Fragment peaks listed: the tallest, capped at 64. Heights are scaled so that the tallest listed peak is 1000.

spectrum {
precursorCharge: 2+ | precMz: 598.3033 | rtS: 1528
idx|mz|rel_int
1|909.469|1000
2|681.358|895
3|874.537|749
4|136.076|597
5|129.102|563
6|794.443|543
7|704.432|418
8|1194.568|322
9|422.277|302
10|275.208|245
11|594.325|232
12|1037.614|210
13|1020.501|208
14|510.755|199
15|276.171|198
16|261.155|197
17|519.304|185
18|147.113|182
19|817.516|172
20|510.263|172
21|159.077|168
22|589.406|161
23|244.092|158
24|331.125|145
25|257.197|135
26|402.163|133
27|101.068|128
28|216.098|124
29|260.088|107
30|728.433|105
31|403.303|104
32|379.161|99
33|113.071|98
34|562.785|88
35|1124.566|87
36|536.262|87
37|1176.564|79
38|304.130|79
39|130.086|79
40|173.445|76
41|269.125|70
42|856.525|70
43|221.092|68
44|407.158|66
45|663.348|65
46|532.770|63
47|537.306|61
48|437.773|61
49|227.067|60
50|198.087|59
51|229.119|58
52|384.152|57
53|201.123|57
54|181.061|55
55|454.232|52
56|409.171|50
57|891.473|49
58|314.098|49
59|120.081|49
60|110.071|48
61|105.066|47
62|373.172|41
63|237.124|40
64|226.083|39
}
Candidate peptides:
* ASQDLSGDFKK [firm, 99%]
Error: +3.3 ppm
Matched intensity: 59%
Backbone bonds with an ion: 10 of 10
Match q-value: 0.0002
Organism: Homo sapiens
Observed mass: 1194.592 Da
Order taken from the database: none
Matched peaks:
m/z 120.081: immonium F
m/z 129.102: y1-H2O
m/z 130.086: y1-NH3
m/z 147.113: y1
m/z 159.077: b2
m/z 198.087: internal SQ-H2O
m/z 201.123: internal LS
m/z 216.098: internal SQ
m/z 229.119: internal DL
m/z 244.092: internal QD
m/z 257.197: y2-H2O
m/z 260.088: internal SGD
m/z 269.125: b3-H2O
m/z 275.208: y2
m/z 276.171: internal FK
m/z 331.125: internal SQD
m/z 373.172: internal DLSG
m/z 384.152: b4-H2O
m/z 402.163: b4
m/z 407.158: internal SGDF
m/z 422.277: y3
m/z 510.263: y9-H2O(2+)
m/z 510.755: y9-NH3(2+)
m/z 537.306: y4
m/z 562.785: y10(2+)
m/z 594.325: y5
m/z 663.348: y6-H2O
m/z 681.358: y6
m/z 794.443: y7
m/z 909.469: y8
m/z 1020.501: y9-NH3
m/z 1124.566: y10
Another precursor seems to contribute: GTYGLDSVKKK (2+), giving b4 379.161, y3 403.303, y5 589.406, y6 704.432, y7 817.516, y8 874.537

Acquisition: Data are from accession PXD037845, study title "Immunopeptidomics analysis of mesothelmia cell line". The sample was sourced from Homo sapiens. A protease was not used on the sample before the peptides were measured. Spectra were acquired on Orbitrap Fusion.